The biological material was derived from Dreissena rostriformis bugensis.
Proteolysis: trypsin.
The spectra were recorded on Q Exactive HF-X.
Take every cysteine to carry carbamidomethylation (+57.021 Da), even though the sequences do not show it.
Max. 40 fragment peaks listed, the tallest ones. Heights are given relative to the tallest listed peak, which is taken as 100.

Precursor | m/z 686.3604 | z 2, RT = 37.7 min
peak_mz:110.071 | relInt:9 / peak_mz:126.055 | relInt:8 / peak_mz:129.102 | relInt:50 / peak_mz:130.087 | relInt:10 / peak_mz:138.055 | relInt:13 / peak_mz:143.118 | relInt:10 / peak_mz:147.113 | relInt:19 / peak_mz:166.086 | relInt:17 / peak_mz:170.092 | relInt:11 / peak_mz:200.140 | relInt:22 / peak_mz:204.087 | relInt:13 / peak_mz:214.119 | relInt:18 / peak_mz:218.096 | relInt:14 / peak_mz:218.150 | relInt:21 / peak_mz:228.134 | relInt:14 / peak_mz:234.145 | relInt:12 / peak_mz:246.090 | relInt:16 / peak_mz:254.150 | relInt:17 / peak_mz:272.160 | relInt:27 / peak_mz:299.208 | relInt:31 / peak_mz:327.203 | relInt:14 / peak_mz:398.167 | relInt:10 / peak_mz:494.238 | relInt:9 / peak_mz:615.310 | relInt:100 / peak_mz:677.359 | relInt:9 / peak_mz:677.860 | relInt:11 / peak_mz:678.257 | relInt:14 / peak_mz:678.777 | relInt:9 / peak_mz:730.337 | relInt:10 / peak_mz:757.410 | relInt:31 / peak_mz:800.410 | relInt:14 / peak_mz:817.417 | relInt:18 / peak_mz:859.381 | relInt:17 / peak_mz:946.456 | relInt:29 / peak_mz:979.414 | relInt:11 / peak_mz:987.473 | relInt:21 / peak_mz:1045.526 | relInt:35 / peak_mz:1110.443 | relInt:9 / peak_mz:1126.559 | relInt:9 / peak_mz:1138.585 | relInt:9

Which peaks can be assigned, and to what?
129.102 → a2
130.087 → y1-NH3
147.113 → y1
214.119 → b3
228.134 → int(GGI)
234.145 → y2
299.208 → a4
327.203 → b4
677.359 → precursor-H2O++
677.860 → precursor-H2O++ 13C
817.417 → y7
946.456 → y8
1045.526 → y9
1138.585 → b11

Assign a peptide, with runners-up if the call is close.
  VGGIVETNRPDSK	fairly high

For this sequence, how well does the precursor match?
Theory gives m/z 686.3650; the error is then -6.7 ppm.

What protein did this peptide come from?
26S proteasome non-ATPase regulatory subunit 6 (DPMN_118312, A0A9D4GGJ0, Dreissena polymorpha), residues 289 to 301.

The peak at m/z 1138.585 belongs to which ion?
Peak m/z 1138.585 -> b11: the first 11 residues (VGGIVETNRPD), charge 1+.